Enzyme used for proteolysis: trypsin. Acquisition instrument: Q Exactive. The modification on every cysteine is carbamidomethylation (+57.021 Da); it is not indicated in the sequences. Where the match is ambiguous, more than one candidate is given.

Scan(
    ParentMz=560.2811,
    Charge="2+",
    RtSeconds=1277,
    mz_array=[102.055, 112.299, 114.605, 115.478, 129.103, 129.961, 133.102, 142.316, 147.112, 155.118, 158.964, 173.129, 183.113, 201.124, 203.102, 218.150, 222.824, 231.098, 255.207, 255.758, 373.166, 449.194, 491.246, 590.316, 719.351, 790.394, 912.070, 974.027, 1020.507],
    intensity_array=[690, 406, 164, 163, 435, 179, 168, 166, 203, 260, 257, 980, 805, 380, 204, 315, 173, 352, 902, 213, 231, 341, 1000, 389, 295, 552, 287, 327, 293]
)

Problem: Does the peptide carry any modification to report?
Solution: No, none.

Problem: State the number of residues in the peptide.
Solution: The peptide is 11 residues long.

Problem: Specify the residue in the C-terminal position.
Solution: Lysine (K)

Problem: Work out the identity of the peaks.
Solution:
- y1, 147.112
- y2, 218.150
- y5, 491.246
- y6, 590.316
- y7, 719.351
- y8, 790.394
- b2, 201.124
- y1-H2O, 129.103
- b2-H2O, 183.113
- a2, 173.129
- TE-CO internal, 203.102
- TE internal, 231.098
- immonium E, 102.055

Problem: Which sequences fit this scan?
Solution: VTEAEVSGEAK [almost certain]

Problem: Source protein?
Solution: Flagellar filament outer layer protein (flaA, S6A3W7, Treponema pedis), residues 98 to 108.

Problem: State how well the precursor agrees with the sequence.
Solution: By calculation the m/z is 560.2800, which means an error of +1.9 ppm.

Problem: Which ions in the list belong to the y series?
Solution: y1, y2, y5, y6, y7 and y8.